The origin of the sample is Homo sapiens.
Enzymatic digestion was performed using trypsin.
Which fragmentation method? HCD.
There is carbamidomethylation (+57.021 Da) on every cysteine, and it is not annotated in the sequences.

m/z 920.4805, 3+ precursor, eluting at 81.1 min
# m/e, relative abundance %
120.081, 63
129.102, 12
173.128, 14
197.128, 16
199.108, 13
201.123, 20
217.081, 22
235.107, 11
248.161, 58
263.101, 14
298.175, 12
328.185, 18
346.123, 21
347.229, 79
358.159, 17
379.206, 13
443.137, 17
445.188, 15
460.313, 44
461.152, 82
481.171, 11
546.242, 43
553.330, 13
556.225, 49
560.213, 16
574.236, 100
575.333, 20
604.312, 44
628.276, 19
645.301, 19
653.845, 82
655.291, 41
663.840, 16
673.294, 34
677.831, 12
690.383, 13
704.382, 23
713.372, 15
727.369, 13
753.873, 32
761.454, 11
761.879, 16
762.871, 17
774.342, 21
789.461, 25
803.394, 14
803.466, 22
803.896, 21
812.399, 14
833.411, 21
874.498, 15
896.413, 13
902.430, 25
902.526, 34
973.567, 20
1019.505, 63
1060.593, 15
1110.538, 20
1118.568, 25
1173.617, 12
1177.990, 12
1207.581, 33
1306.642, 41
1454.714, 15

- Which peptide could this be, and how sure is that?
  VPTLLQHLASMDFSTVVSEEDLVTK - high

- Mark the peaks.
  internal SEED = 461.152, b12^2+ = 653.845, y3 = 347.229, imm. F = 120.081, b19-H2O^2+ = 1019.505, y2 = 248.161, y4 = 460.313, b7 = 789.461, y6 = 704.382, internal SEE = 346.123, y5 = 575.333, internal DLV = 328.185, internal EDL = 358.159, b14-H2O^2+ = 761.879, b2 = 197.128, internal PTLLQ = 553.330, b13^2+ = 727.369, internal LQH = 379.206, y1-H2O = 129.102, b3 = 298.175, internal SMDF = 481.171

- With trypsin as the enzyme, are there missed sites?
  Count: 0.

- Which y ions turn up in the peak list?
  y2, y3, y4, y5 and y6.

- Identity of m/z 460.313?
  m/z: 460.313 | Ion: y4 | Description: the last 4 residues (LVTK), charge 1+